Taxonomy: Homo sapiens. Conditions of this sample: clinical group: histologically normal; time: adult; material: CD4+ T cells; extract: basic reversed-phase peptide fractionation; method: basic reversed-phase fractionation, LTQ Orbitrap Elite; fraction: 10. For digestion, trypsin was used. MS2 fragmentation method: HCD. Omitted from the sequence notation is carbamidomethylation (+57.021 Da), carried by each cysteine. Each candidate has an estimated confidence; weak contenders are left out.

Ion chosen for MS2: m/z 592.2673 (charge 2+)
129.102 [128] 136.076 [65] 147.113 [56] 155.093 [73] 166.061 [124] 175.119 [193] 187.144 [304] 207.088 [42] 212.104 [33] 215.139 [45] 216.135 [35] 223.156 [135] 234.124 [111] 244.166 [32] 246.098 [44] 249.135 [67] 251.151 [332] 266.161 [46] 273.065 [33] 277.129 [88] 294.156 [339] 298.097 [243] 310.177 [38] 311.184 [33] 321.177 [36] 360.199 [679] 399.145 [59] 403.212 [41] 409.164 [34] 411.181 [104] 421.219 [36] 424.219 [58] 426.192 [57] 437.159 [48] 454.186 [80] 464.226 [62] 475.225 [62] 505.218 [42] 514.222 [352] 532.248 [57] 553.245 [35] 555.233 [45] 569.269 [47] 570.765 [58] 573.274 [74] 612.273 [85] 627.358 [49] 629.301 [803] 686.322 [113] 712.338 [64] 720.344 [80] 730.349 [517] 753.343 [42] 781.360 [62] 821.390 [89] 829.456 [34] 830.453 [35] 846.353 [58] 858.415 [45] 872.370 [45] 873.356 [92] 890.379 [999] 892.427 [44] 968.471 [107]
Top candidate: [Carbamyl]-LHCTPGDGQR
Assignment confidence: 0.99
Mods: carbamylation on the N-terminus; Molecular formula: C46H74N18O17S; Monoisotopic mass: 1182.5200 Da; Bonds covered: 8 of 9; Species: Homo sapiens
Ion assignments: a1 at 129.102; y1 at 175.119; a2 at 266.161; b2 at 294.156; int HC at 298.097; y3 at 360.199; int HCT at 399.145; a3 at 426.192; b3 at 454.186; y4 at 475.225; y9^2+ at 514.222; y5 at 532.248; b4 at 555.233; y6-NH3 at 612.273; y6 at 629.301; y7-H2O at 712.338; y7 at 730.349; y8-H2O at 872.370; y8-NH3 at 873.356; y8 at 890.379